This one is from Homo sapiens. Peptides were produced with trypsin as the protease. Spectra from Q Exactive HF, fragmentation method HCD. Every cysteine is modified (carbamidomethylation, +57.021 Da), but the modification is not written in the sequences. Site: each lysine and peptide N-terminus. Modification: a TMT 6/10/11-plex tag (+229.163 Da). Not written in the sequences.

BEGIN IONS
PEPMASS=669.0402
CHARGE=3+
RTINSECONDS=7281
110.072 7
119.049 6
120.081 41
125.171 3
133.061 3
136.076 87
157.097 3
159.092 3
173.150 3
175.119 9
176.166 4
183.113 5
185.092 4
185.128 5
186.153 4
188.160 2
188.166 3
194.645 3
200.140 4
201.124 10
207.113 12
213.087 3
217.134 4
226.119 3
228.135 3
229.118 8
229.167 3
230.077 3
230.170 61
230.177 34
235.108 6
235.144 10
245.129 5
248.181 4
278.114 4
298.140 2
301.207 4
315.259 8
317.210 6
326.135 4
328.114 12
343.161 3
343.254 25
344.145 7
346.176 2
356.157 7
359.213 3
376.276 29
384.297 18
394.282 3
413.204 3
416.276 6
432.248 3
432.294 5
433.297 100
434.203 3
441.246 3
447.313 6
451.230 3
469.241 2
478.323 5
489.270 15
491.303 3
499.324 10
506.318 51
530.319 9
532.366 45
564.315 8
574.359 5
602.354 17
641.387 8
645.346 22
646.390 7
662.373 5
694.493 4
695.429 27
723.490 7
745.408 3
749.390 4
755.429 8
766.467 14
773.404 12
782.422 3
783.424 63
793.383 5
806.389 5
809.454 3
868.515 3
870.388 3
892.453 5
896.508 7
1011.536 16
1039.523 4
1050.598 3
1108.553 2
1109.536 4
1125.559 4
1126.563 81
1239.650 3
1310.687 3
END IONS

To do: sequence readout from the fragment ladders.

With a charge of 3+, the precursor at m/z 669.0402 amounts to 2004.099 Da as a neutral molecule.

The y ions, taken from the C-terminus, build up from water plus a proton (19.018):
y1 376.276: +357.258 = K(+229.16)
y2 433.297: +57.021 = G
y3 532.366: +99.069 = V
y4 695.429: +163.063 = Y
y5 766.467: +71.038 = A
Beyond the last y ion, up to the whole peptide (MH+): 1238.64 = a gap of unknown composition

With a proton (1.007) as the starting point, the b ladder from the N-terminus reads:
b1 343.254: +342.247 = L/I with the terminal +229.16
b2 506.318: +163.064 = Y
b4 783.424: +277.106 = a gap, perhaps N + Y
b5 896.508: +113.084 = L/I
b6 1011.536: +115.028 = D
b7 1126.563: +115.027 = D
b8 1239.650: +113.087 = L/I
b9 1310.687: +71.037 = A

So far the sequence reads LY(277.106 Da)LDDLAYVGK, with masses in place of the unread parts. I and L are not distinguished.

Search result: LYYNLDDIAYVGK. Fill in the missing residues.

YN accounts for the 277.106 gap (calc. 277.106).
Calculated mass 2004.097 Da; observed 2004.099 Da.

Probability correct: 99%
Peak annotations: y2 at 433.297, imm. Y at 136.076, b7 at 1126.563, b4 at 783.424, whole tag at 230.170, b2 at 506.318, y3 at 532.366, y1 at 376.276, y4 at 695.429, b1 at 343.254, b6 at 1011.536, y5 at 766.467, AY-CO internal at 207.113, LD-CO internal at 201.124, a3 at 641.387, a1 at 315.259, a4 at 755.429, LD internal at 229.118, LDD internal at 344.145, b5 at 896.508, AY internal at 235.108, IA internal at 185.128, a2 at 478.323, YN internal at 278.114, b7-NH3 at 1109.536, NL-CO internal at 200.140, b8 at 1239.650, NL internal at 228.135, a5 at 868.515, NLD internal at 343.161, b9 at 1310.687, VG internal at 157.097, b7-H2O at 1108.553